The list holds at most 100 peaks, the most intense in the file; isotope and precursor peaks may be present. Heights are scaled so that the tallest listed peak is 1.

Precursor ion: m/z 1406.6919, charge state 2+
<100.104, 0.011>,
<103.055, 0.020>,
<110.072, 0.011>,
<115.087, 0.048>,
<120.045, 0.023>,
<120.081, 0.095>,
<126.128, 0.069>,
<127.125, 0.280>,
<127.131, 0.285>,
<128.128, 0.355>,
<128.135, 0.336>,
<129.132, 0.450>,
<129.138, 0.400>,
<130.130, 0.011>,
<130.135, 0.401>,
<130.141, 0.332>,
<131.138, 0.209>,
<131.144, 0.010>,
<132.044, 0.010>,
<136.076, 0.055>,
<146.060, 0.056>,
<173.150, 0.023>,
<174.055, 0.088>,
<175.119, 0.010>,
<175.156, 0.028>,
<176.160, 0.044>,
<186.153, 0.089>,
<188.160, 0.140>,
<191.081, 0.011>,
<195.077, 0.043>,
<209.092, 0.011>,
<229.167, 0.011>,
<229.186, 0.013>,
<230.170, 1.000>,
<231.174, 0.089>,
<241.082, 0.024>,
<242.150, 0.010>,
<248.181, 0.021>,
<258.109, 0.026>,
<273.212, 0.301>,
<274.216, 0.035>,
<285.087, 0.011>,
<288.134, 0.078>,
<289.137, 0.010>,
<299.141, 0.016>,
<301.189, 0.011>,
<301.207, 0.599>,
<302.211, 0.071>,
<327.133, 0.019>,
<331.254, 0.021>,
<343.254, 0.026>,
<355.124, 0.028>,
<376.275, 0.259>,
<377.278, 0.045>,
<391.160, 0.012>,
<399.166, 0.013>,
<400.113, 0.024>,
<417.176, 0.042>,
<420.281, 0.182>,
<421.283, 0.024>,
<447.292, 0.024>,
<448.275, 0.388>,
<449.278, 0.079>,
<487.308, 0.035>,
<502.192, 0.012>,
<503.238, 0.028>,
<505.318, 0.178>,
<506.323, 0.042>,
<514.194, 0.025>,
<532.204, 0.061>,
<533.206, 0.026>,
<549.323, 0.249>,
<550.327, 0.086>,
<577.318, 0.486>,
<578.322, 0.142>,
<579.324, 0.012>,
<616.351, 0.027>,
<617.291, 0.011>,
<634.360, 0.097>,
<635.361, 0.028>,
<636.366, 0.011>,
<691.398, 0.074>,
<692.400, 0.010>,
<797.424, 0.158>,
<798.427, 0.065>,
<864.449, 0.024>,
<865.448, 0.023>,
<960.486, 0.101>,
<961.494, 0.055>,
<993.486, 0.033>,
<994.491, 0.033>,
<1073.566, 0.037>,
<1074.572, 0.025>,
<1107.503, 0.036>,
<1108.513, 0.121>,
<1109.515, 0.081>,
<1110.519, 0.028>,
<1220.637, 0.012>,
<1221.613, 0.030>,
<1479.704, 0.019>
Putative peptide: [TMT6plex]-AFEPW[Trp->Kynurenin]EDIQENFLYYEEK[TMT6plex]
Probability: 90%
Modified residues: a TMT 6/10/11-plex tag on the N-terminus, oxidation to kynurenine on W5 and a TMT 6/10/11-plex tag on K18; Elemental formula: C126[13C]8H188N24[15N]2O40; Matched intensity: 89%; Bond coverage: 13 of 17; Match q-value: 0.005; Protein: C->U-editing enzyme APOBEC-2 (Apobec2, Q9WV35); Location: 201-218; Precursor neutral mass: 2811.369 Da
Assignments: 376.275 y1; 505.318 y2; 634.360 y3; 797.424 y4; 960.486 y5; 1073.566 y6; 1220.637 y7; 301.207 b1; 448.275 b2; 577.318 b3; 864.449 b5; 993.486 b6; 1108.513 b7; 487.308 y2-18; 616.351 y3-18; 273.212 a1; 420.281 a2; 549.323 a3; 242.150 internal-IQ; 258.109 internal-QE; 288.134 internal-PW[Trp->Kynurenin]; 299.141 internal-YY-28; 327.133 internal-YY; 391.160 internal-ENF; 399.166 internal-EPW[Trp->Kynurenin]-18; 417.176 internal-EPW[Trp->Kynurenin]; 532.204 internal-PW[Trp->Kynurenin]ED; 120.081 imm F; 136.076 imm Y; 230.170 tag ion; 126.128 reporter ion; 127.125 reporter ion; 127.131 reporter ion; 128.128 reporter ion; 128.135 reporter ion; 129.132 reporter ion; 129.138 reporter ion; 130.130 reporter ion; 130.135 reporter ion; 130.141 reporter ion; 131.138 reporter ion; 131.144 reporter ion; 231.174 tag ion M+1; 274.216 a1 M+1; 289.137 internal-PW[Trp->Kynurenin] M+1; 302.211 b1 M+1; 377.278 y1 M+1; 421.283 a2 M+1; 449.278 b2 M+1; 506.323 y2 M+1; 533.206 internal-PW[Trp->Kynurenin]ED M+1; 550.327 a3 M+1; 578.322 b3 M+1; 579.324 b3 M+2; 635.361 y3 M+1; 636.366 y3 M+2; 798.427 y4 M+1; 865.448 b5 M+1; 961.494 y5 M+1; 994.491 b6 M+1; 1074.572 y6 M+1; 1109.515 b7 M+1; 1110.519 b7 M+2

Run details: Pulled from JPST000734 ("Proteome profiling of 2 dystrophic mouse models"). This sample is of Mus musculus origin. The sample: strain: C57BL/6 background; material: tibialis anterior muscle; health: mixed: healthy and Duchenne muscular dystrophy models; time: 16 weeks of age; multiplexed genotypes: wild type, mdx, mdx52 (3 mice each); fraction: IEF fraction 14. Proteins were digested with trypsin. Mass spectrometer Q Exactive, fragmentation HCD.